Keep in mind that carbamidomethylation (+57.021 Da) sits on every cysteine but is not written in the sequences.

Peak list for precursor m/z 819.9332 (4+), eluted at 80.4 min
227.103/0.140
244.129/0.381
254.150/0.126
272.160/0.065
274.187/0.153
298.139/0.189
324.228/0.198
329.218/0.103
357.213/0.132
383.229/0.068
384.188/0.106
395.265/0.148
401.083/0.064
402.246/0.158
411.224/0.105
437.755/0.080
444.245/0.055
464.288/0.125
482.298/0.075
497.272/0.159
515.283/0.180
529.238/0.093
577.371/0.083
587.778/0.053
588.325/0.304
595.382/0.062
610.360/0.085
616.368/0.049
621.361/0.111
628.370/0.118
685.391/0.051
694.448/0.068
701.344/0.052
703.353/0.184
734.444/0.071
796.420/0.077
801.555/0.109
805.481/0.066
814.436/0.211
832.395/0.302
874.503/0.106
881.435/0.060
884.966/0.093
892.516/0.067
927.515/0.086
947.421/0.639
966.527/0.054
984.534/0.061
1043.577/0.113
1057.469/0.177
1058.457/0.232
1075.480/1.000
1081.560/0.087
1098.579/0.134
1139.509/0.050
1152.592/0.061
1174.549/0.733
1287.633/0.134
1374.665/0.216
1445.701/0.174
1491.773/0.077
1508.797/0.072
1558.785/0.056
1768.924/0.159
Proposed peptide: TAAISALGELGNPEALPLLASLVQDEDWQVR
Match confidence: 0.99
Could also be: -
Modifications: none
Monoisotopic mass: 3275.7038 Da
Error: -0.0 ppm
Intensity explained: 85%
Protein match: Sll1663 protein (sll1663, P72807)
Organism: Synechocystis sp.
Residues whose order the peaks leave open: T1-A3, P13-L16, P17-L18, V30-R31
What each peak is: 227.103 [PE internal], 244.129 [b3], 254.150 [AIS-H2O internal], 272.160 [AIS internal], 274.187 [y2], 298.139 [PEA internal], 324.228 [LPL internal], 329.218 [a4], 357.213 [b4], 395.265 [ALPL internal], 402.246 [y3], 411.224 [PEAL internal], 444.245 [b5], 482.298 [PLLAS internal], 497.272 [b6-H2O], 515.283 [b6], 529.238 [y8-H2O++], 587.778 [y9++], 588.325 [y4], 595.382 [PLLASL internal], 610.360 [b7-H2O], 621.361 [PEALPL internal], 628.370 [b7], 685.391 [b8], 703.353 [y5], 796.420 [b9-H2O], 814.436 [b9], 832.395 [y6], 884.966 [y15++], 927.515 [b10], 947.421 [y7], 966.527 [b11-H2O], 984.534 [b11], 1057.469 [y8-H2O], 1058.457 [y8-NH3], 1075.480 [y8], 1081.560 [b12-NH3], 1098.579 [b12], 1174.549 [y9], 1287.633 [y10], 1374.665 [y11], 1445.701 [y12], 1491.773 [b16-NH3], 1508.797 [b16], 1558.785 [y13], 1768.924 [y15]

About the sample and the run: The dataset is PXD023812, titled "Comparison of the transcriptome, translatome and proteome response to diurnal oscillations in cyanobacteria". The biological material was derived from Synechocystis sp. PCC 6803 substr. GT-I. Conditions of this sample: strain: PCC 6803 substrain GT-I; material: cells; medium: BG-11; setting: turbidostat photobioreactor, artificial day-night light regime, 7% CO2. Enzyme: trypsin. Data were collected with HCD fragmentation on Q Exactive HF.